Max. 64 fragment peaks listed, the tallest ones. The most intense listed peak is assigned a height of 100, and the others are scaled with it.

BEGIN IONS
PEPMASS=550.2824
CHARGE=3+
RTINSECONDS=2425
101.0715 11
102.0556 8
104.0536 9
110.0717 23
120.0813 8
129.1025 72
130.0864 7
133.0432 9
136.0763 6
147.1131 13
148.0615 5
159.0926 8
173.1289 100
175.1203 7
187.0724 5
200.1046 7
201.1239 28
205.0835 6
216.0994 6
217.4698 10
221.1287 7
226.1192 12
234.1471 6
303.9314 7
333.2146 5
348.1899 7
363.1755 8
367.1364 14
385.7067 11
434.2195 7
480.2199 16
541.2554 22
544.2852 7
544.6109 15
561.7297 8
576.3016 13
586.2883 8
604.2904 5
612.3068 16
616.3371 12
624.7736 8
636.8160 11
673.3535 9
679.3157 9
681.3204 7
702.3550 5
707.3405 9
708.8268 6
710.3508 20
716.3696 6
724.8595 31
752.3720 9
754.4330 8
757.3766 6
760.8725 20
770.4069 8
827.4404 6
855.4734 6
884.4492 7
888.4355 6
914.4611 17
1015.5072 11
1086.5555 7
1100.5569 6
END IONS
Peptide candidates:
1. KTFTAWC[Carbamidomethyl]NSHLRK, 99%
Elemental formula: C73H113N23O19S
Intensity explained: 33%
Bonds covered: 8 of 12
Order not shown by the fragments: N8-R12
Fragment matches: 147.1131 is y1+ +K, 754.4330 is y6+, 914.4611 is y7+ +C[Carbamidomethyl], 1100.5569 is y8+ +W, 586.2883 is y9++ +A, 636.8160 is y10++ +T, 710.3508 is y11++ +F, 760.8725 is y12++ +T, 129.1025 is y1-H2O+, 130.0864 is y1-NH3+, 752.3720 is y12-NH3++, 544.2852 is prec-H2O+++, 544.6109 is prec-NH3+++, 110.0717 is imm. H, 120.0813 is imm. F, 133.0432 is imm. C(cam), 159.0926 is imm. W

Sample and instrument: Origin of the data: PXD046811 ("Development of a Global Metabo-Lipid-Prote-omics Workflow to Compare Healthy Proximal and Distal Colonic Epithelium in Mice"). Organism: Mus musculus. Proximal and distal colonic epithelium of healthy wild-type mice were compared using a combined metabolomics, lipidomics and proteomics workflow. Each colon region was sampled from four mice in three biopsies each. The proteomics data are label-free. Recorded for this sample: genotype: wild type; health: healthy. Digested with trypsin. Spectra from Q Exactive HF-X, fragmentation method HCD.